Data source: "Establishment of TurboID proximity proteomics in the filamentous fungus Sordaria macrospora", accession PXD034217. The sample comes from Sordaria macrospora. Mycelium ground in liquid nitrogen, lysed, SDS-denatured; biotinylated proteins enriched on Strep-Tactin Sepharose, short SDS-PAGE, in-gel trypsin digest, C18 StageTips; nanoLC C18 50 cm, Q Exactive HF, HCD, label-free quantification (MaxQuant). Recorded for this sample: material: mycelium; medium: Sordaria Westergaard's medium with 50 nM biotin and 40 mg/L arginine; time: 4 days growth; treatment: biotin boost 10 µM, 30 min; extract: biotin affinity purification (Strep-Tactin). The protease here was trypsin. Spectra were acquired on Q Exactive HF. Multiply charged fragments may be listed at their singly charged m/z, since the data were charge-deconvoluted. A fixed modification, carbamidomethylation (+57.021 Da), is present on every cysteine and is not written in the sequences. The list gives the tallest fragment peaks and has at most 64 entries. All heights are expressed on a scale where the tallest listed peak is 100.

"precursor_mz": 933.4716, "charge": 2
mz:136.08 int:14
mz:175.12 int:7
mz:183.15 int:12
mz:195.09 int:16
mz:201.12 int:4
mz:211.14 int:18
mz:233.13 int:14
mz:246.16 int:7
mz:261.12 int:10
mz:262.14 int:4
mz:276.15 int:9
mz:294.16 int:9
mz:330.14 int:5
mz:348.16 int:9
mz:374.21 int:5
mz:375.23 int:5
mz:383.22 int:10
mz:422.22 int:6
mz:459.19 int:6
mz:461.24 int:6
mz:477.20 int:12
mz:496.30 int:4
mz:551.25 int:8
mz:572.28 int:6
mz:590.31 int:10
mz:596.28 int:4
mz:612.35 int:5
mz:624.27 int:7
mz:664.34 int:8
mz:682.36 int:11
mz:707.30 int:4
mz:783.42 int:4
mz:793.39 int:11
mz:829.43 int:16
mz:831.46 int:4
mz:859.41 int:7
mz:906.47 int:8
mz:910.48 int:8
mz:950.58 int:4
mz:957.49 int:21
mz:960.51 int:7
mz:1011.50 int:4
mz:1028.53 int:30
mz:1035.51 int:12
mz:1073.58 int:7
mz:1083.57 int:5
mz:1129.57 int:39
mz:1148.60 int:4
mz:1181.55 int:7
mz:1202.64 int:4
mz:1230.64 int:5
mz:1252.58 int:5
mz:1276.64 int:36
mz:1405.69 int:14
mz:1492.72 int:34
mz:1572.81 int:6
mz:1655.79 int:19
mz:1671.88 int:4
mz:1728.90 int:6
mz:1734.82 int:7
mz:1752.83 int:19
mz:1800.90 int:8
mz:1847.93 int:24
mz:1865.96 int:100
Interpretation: LPYSEFTAQFS[Formyl]ALHAR, 90%
Modifications: formylation on S11
Precursor mass error: +9.6 ppm
Intensity explained: 53%
Cleavages seen: 14 of 15
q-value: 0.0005
Organism: Sordaria macrospora
Annotation:
| m/z | ion |
|---|---|
| 136.08 | Y immonium |
| 175.12 | y1+ |
| 183.15 | a2+ |
| 211.14 | b2+ |
| 233.13 | internal PY-CO |
| 246.16 | y2+ |
| 261.12 | internal PY |
| 330.14 | internal PYS-H2O |
| 348.16 | internal PYS |
| 374.21 | b3+ |
| 383.22 | y3+ |
| 461.24 | b4+ |
| 477.20 | internal PYSE |
| 496.30 | y4+ |
| 572.28 | b5-H2O+ |
| 624.27 | internal PYSEF |
| 682.36 | y6+ |
| 829.43 | y7+ |
| 957.49 | y8+ |
| 1011.50 | y9-NH3+ |
| 1028.53 | y9+ |
| 1129.57 | y10+ |
| 1276.64 | y11+ |
| 1405.69 | y12+ |
| 1492.72 | y13+ |
| 1655.79 | y14+ |
| 1734.82 | y15-H2O+ |
| 1752.83 | y15+ |